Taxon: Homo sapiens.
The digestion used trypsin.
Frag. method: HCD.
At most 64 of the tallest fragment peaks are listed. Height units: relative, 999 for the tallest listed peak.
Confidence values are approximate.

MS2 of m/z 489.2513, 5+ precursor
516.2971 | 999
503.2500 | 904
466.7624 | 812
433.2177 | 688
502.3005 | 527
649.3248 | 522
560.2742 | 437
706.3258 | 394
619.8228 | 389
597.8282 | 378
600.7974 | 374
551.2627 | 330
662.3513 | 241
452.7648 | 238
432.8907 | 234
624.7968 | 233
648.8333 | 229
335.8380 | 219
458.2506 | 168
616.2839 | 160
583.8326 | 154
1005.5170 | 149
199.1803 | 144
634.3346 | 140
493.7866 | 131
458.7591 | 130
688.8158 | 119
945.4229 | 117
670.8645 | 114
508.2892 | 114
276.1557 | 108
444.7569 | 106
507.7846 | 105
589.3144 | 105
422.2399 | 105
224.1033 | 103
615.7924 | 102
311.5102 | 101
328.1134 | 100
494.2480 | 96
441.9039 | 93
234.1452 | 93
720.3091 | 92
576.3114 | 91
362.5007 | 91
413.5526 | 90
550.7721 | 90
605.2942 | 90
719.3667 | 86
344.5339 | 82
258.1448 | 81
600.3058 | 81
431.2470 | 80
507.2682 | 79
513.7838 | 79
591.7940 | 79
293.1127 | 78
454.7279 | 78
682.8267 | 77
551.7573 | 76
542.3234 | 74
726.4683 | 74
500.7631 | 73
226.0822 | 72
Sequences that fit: {"RRRFSGTAVYENPQRESSSSK": "fairly confident"}
Molecular formula: C101H164N36O35
Precursor mass error: +1.7 ppm
From protein: Zinc finger protein 518A (ZNF518A, Q6AHZ1)
Position in protein: 651-671
Organism: Homo sapiens
Order not shown by the fragments: R1-T7, Q14-S19, S20-K21
Peak assignments:
- 234.1452: y_2
- 293.1127: int. YE
- 311.5102: b_8+++
- 335.8380: y_9+++
- 344.5339: b_9+++
- 422.2399: b_7-H2O++
- 431.2470: b_7++
- 441.9039: b_11+++
- 454.7279: y_8++
- 458.2506: b_8-NH3++
- 466.7624: b_8++
- 494.2480: y_9-H2O++
- 503.2500: y_9++
- 507.7846: b_9-NH3++
- 508.2892: b_9-NH3++ isotope
- 516.2971: b_9++
- 551.2627: y_10-H2O++
- 551.7573: y_10-NH3++
- 560.2742: y_10++
- 589.3144: b_10-NH3++
- 597.8282: b_10++
- 615.7924: y_11-H2O++
- 616.2839: y_11-NH3++
- 624.7968: y_11++
- 662.3513: b_11++
- 706.3258: y_12++
- 719.3667: b_12++